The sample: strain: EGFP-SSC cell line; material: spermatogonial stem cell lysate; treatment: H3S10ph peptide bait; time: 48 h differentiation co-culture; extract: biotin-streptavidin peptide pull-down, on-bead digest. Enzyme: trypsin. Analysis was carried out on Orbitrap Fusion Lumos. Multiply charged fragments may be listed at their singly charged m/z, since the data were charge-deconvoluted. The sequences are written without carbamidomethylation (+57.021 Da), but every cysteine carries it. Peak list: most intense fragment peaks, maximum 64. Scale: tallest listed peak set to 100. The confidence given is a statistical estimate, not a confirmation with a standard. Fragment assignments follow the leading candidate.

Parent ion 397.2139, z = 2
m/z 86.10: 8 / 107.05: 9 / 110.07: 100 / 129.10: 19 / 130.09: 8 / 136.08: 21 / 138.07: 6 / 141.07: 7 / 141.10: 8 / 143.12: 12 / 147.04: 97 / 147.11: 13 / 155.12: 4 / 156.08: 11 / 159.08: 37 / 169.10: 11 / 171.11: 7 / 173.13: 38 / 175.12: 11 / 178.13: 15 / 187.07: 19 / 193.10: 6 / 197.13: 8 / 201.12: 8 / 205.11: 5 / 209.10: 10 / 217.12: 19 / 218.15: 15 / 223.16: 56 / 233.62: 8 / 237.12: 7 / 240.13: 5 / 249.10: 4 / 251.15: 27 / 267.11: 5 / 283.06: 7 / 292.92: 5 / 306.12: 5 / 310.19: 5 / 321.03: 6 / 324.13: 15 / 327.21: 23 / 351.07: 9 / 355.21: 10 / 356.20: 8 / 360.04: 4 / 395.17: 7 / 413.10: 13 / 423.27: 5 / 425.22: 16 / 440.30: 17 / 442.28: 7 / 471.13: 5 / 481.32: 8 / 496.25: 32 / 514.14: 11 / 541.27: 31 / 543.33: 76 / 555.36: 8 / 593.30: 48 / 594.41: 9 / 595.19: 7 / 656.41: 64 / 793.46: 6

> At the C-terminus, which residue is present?
Arginine (R).

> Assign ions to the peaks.
mz,ion
136.08,Y immonium
173.13,a2
175.12,y1
201.12,b2
425.22,y3
496.25,y4
593.30,y5

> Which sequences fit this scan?
TVPAYSR - highly likely

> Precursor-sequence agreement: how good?
The m/z calculates to 397.2138, so the error is +0.3 ppm.

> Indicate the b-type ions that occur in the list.
b2.

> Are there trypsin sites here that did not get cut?
Missed cleavages: none.

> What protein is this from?
Ribosome biogenesis protein BOP1 (Bop1, P97452), residues 338 to 344.